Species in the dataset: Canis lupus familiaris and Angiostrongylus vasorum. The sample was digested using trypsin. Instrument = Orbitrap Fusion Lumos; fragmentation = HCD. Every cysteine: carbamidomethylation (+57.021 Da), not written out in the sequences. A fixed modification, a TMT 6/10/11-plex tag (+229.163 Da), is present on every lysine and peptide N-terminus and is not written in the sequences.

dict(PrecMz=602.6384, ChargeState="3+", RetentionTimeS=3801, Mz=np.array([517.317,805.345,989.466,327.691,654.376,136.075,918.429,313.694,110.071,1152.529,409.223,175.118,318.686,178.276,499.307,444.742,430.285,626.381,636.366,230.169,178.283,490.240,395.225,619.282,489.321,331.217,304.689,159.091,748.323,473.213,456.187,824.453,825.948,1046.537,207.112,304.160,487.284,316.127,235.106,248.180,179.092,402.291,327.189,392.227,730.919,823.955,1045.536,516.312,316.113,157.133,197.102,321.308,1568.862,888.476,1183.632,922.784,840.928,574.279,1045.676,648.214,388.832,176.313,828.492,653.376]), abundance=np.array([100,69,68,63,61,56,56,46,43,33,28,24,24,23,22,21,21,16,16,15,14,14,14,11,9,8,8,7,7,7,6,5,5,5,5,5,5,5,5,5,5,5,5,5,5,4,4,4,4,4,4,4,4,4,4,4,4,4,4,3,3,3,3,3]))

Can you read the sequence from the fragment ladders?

The neutral mass is 1804.893 Da for the 3+ precursor at m/z 602.6384.

y ions in order from the C-terminus, measured from water plus a proton (19.018):
y1 175.118: +156.100 = R
y2 304.160: +129.042 = E
y3 490.240: +186.080 = W
y4 619.282: +129.042 = E
y5 748.323: +129.041 = E
y6 805.345: +57.022 = G
y7 918.429: +113.084 = L/I
y8 989.466: +71.037 = A
y9 1152.529: +163.063 = Y
From the last y ion up to MH+: 653.37 = an open gap

b fragments, read from the N-terminus, starting with one proton (1.007):
b1 331.217: +330.210 = T with the terminal +229.16
b2 430.285: +99.068 = V
b3 517.317: +87.032 = S
b4 654.376: +137.059 = H
b6 888.476: +234.100 = a gap that fits A + Y, or F + S, or H + P (order open)

The peptide TVSHYAIGEEWER is the match, with a theoretical mass of 1804.895 Da. The steps do not tell L from I, so the letters chosen there are not shown by the ladders.

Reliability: 99%
Peak labels: {"H immonium": 110.071, "Y immonium": 136.075, "W immonium": 159.091, "y1": 175.118, "int(YA-CO)": 207.112, "tag ion": 230.169, "int(YA)": 235.106, "y2": 304.160, "int(GEE)": 316.113, "int(EW)": 316.127, "b4-H2O^2+": 318.686, "b4^2+": 327.691, "b1": 331.217, "a2": 402.291, "b5^2+": 409.223, "b2": 430.285, "b6^2+": 444.742, "y3-NH3": 473.213, "a3": 489.321, "y3": 490.240, "b3-H2O": 499.307, "b3": 517.317, "y4": 619.282, "a4": 626.381, "b4-H2O": 636.366, "b4": 654.376, "y5": 748.323, "y6": 805.345, "b6": 888.476, "y7": 918.429, "y8": 989.466, "y9": 1152.529}